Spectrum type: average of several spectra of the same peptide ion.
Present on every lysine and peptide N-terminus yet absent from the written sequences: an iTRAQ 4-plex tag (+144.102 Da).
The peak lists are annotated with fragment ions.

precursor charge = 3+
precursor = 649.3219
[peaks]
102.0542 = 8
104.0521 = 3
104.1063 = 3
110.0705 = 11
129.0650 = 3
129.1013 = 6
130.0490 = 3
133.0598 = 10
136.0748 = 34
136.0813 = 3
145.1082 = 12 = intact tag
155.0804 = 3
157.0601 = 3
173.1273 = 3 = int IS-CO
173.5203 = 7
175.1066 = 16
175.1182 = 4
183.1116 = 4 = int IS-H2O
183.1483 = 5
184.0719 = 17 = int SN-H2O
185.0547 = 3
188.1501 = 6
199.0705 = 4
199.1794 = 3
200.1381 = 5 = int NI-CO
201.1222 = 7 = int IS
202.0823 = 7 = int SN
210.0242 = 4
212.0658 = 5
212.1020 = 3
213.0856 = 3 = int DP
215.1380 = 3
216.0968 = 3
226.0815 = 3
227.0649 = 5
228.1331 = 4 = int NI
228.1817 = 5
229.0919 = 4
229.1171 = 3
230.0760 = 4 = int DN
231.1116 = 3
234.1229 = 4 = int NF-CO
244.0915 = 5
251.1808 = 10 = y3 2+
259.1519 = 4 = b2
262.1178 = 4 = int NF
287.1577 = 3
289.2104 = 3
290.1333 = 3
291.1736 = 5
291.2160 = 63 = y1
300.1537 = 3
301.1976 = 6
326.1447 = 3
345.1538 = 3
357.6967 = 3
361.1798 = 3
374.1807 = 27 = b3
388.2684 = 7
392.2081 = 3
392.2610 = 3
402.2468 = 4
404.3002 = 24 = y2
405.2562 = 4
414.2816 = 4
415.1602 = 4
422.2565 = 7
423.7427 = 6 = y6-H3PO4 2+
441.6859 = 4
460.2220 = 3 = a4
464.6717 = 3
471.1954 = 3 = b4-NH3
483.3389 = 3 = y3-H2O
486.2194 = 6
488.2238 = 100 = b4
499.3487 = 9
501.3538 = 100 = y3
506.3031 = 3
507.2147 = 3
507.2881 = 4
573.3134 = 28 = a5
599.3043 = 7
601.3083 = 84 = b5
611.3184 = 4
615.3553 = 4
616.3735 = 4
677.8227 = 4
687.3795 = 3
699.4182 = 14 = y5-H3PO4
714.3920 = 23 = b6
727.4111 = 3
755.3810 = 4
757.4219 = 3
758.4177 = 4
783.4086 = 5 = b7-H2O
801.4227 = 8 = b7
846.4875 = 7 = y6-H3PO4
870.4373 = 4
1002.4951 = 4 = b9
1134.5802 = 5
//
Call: GGDNIISSNFT[+79.9663]DPLK
Estimated confidence: 98%
PTMs: phosphorylation on T11; Chemical formula: C76[13C]6H133N20[15N]2O30P; Monoisotopic mass: 1944.9438 Da; Matched intensity: 64%; Bond coverage: 10 of 14

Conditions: Taxon: Plasmodium falciparum. Ions fragmented via HCD.